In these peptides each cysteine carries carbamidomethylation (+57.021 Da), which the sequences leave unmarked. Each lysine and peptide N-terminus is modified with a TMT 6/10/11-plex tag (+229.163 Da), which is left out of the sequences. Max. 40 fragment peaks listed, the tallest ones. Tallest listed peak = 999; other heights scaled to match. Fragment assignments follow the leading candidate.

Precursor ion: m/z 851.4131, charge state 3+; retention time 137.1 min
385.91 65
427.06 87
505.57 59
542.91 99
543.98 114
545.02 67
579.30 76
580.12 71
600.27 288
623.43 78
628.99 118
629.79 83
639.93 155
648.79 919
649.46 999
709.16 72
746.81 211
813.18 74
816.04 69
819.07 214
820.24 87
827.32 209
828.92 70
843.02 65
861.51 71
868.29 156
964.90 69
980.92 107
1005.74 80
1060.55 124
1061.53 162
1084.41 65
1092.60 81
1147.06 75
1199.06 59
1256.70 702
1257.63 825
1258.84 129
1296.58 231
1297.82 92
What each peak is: 505.57 [y2 +EK], 868.29 [y5 +S(+79.97)PV], 1084.41 [y7 +SE], 542.91 [y7^2+], 1296.58 [y9 +PD], 648.79 [y9^2+], 746.81 [y11^2+ +PV], 1060.55 [b8], 579.30 [b9^2+ +P], 1256.70 [b10 +V], 628.99 [b10^2+], 843.02 [b14^2+], 385.91 [y5-98^2+], 639.93 [y9-18^2+], 600.27 [y8^2+ or y9-98^2+], 819.07 [precursor-98^3+]
Top hit: ASLSPMDEPVPDSES(+79.97)PVEK, probable, 90%
Mods: phosphorylation on S15
Molecular formula: C101[13C]8H177N22[15N]2O41PS
Precursor mass error: +0.2 ppm
Share of listed intensity explained: 48%
Backbone bonds with an ion: 6 of 18
Measured neutral mass: 2551.217 Da

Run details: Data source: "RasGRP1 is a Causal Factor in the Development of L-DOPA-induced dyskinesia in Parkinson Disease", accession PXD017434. The sample was obtained from Mus musculus. The sample: material: striatum; treatment: L-DOPA; extract: phosphopeptide enrichment (Fe-NTA). Cleaved with trypsin. Acquisition details: instrument Orbitrap Fusion, fragmentation CID. MS2 resolution: low (0.5 m/z tolerance).